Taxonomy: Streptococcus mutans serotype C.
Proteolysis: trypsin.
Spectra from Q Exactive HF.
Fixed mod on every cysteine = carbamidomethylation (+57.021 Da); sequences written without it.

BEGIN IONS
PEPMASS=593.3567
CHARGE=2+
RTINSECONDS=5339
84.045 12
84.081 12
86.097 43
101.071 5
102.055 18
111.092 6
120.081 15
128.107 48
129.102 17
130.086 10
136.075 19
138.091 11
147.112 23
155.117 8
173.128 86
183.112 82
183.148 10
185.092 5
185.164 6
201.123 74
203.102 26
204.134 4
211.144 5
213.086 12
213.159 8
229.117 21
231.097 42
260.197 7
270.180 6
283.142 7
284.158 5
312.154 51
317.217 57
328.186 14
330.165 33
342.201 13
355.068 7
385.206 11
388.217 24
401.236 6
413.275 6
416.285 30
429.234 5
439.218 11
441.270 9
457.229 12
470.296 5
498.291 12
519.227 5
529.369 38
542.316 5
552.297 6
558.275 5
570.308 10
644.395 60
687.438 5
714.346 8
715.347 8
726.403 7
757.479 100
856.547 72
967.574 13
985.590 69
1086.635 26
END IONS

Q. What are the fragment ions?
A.
  147.112 y1 +K
  260.197 y2 +L
  317.217 y3 +G
  416.285 y4 +V
  529.369 y5 +L
  644.395 y6 +D
  757.479 y7 +L
  856.547 y8 +V
  985.590 y9 +E
  1086.635 y10 +T
  201.123 b2 +VT
  330.165 b3 +E
  429.234 b4 +V
  542.316 b5 +L
  129.102 y1-H2O
  130.086 y1-NH3
  967.574 y9-H2O
  183.112 b2-H2O
  312.154 b3-H2O
  173.128 a2
  401.236 a4
  185.164 internal-VL-CO
  203.102 internal-TE-CO
  213.086 internal-TE-H2O
  213.159 internal-VL
  229.117 internal-EV
  231.097 internal-TE
  270.180 internal-LVG
  328.186 internal-VLD
  342.201 internal-EVL
  385.206 internal-DLVG
  441.270 internal-VLDL
  457.229 internal-EVLD
  84.045 imm E-H2O
  84.081 imm K-NH3
  86.097 imm L/I
  102.055 imm E

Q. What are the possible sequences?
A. VTEVLDLVGLK - 99%

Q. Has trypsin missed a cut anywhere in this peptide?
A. No, none.